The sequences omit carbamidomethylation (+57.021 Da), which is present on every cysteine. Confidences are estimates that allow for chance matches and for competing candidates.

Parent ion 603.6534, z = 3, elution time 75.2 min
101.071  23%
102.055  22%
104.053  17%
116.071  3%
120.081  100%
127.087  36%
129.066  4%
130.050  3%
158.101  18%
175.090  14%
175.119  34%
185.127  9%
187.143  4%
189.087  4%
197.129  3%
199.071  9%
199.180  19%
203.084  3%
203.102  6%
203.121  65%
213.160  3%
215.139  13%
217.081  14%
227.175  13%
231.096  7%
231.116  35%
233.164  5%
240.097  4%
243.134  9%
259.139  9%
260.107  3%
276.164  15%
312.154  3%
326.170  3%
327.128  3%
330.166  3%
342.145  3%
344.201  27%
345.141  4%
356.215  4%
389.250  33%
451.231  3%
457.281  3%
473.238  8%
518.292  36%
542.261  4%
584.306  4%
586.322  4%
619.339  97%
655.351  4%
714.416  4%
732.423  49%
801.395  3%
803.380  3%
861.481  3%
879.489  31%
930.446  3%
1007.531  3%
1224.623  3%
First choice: MVLLESEQFLTELTR
Reliability: 0.99
PTMs: none
Molecular formula: C80H133N19O26S
Theoretical neutral mass: 1807.9390 Da
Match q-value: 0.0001
Source protein: Signal recognition particle 14 kDa protein (SRP14, P37108)
Residues: 1-15
Neutral mass: 1807.938 Da
Residues whose order the peaks leave open: M1-V2, S6-Q8
Ions assigned: 175.119 is y1 +R | 276.164 is y2 +T | 389.250 is y3 +L | 518.292 is y4 +E | 619.339 is y5 +T | 732.423 is y6 +L | 879.489 is y7 +F | 231.116 is b2 +MV | 344.201 is b3 +L | 457.281 is b4 +L | 586.322 is b5 +E | 930.446 is b8 +SEQ | 259.139 is y2-NH3 | 714.416 is y6-H2O | 861.481 is y7-H2O | 655.351 is b6-H2O | 203.121 is a2 | 187.143 is int(LT-CO) | 189.087 is int(ES-CO) | 197.129 is int(LT-H2O) | 199.071 is int(ES-H2O) | 199.180 is int(LL-CO) | 203.102 is int(TE-CO) | 213.160 is int(VL) | 215.139 is int(LT) | 217.081 is int(ES) | 227.175 is int(LL) | 231.096 is int(TE) | 243.134 is int(LE) | 312.154 is int(LES-H2O) | 327.128 is int(SEQ-H2O) | 330.166 is int(LES) | 345.141 is int(SEQ) | 356.215 is int(LLE) | 101.071 is immonium Q | 102.055 is immonium E | 104.053 is immonium M | 120.081 is immonium F

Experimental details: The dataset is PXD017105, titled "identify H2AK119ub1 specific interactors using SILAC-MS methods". Organism: Homo sapiens. Experimental condition: strain: HEK293T; material: nuclear extract pull-down; extract: mononucleosome pull-down, in-gel digest; bait: H2AK119ub1 mononucleosome and unmodified H2A mononucleosome mixed. Digestion of the proteins employed trypsin. These are HCD spectra acquired on Q Exactive.